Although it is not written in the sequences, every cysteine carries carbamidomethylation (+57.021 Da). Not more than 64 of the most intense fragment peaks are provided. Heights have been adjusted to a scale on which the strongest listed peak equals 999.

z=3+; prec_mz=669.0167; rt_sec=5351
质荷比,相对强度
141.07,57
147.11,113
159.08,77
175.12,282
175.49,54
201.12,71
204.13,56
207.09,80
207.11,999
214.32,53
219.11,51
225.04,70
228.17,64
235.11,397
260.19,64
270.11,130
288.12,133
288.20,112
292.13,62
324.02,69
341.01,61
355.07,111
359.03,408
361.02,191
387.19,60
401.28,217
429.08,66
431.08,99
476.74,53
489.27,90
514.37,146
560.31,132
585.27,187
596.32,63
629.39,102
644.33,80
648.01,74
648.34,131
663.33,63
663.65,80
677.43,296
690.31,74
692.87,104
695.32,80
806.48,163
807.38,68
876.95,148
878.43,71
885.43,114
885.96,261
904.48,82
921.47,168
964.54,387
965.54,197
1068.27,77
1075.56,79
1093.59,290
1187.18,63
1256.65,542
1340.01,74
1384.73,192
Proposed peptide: YAGTEVKYEGTEYLILR
Reliability: 99%
Lower-ranked matches: none in contention
Modifications: none | Theoretical neutral mass: 2004.0204 Da | Share of listed intensity explained: 61% | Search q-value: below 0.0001 | Protein: Co-chaperonin GroES (groES, A0ABM5LTG4) | Taxon: Bacillus atrophaeus | Precursor neutral mass: 2004.028 Da | Order not shown by the fragments: T4-V6, G10-T11
Assigned peaks:
141.07: internal GT-H2O
159.08: internal GT
175.12: y1
207.11: a2
228.17: internal VK
235.11: b2
270.11: internal GTE-H2O
288.12: internal GTE
288.20: y2
292.13: b3
387.19: internal GTEV
401.28: y3
514.37: y4
663.33: precursor-NH3 3+
677.43: y5
692.87: y11 2+
806.48: y6
876.95: y15-H2O 2+
885.96: y15 2+
921.47: y16 2+
964.54: y8
1075.56: y9-H2O
1093.59: y9
1256.65: y10
1384.73: y11

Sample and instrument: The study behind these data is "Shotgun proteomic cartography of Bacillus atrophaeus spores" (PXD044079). Organism of origin: Bacillus atrophaeus ATCC 9372. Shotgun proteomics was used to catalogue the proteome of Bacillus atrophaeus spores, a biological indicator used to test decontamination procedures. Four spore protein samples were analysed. Sample details: strain: ATCC 9372; material: spores; extract: SDS-PAGE single band, trypsin digest. Proteolysis: trypsin. Acquired on Q Exactive HF.